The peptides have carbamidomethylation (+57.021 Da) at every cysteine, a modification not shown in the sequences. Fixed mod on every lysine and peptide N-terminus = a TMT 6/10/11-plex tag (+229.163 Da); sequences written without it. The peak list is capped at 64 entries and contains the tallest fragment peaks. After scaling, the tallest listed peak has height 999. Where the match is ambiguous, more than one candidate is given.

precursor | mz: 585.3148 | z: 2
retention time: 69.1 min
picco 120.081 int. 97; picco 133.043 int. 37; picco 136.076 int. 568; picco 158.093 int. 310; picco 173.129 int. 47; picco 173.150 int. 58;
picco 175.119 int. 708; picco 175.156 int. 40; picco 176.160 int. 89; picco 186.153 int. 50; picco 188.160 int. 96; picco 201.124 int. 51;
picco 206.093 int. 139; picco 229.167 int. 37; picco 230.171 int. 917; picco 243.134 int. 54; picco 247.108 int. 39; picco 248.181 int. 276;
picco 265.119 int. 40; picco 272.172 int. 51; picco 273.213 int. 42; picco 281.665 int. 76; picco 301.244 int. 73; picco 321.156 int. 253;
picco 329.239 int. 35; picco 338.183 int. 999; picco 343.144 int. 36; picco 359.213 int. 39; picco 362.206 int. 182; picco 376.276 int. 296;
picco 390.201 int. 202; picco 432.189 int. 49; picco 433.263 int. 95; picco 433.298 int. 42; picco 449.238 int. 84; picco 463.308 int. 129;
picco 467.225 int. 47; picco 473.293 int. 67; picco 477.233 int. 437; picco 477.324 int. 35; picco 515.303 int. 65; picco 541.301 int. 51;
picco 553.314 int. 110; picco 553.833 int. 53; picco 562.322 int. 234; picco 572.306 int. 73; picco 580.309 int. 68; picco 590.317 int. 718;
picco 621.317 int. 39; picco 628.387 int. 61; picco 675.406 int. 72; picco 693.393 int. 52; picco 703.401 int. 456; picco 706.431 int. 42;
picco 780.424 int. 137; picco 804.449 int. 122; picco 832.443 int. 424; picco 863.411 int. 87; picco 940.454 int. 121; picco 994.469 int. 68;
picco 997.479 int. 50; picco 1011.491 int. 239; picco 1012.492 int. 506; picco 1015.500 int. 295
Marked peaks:
175.12 → y1 +R
338.18 → y2 +Y
467.23 → y3 +E
580.31 → y4 +L
693.39 → y5 +I
780.42 → y6 +S
390.20 → b1 +C
477.23 → b2 +S
590.32 → b3 +I
703.40 → b4 +L
832.44 → b5 +E
158.09 → y1-NH3
321.16 → y2-NH3
572.31 → b3-H2O
362.21 → a1
449.24 → a2
562.32 → a3
675.41 → a4
804.45 → a5
173.13 → int SI-CO
201.12 → int SI
243.13 → int LE
133.04 → Imm-C(cam)
136.08 → Imm-Y
230.17 → whole tag
Candidates:
1) CSILEYR (high, 99%)
Mods: only the fixed ones
Formula: C48[13C]4H85N12[15N]O15S
Intensity explained: 66%
Backbone bonds with an ion: 6 of 6
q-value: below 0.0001
Source protein: Disintegrin and metalloproteinase domain-containing protein 23 (Adam23, Q9R1V7)
Order not shown by the fragments: none

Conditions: In terms of species, the sample is from Mus musculus. Sample details: material: spinal cord, Triton X-100 insoluble fraction; extract: 0.5% Triton X-100 insoluble fraction. The peptides come from proteins digested with trypsin. Data acquired on Orbitrap Fusion Lumos.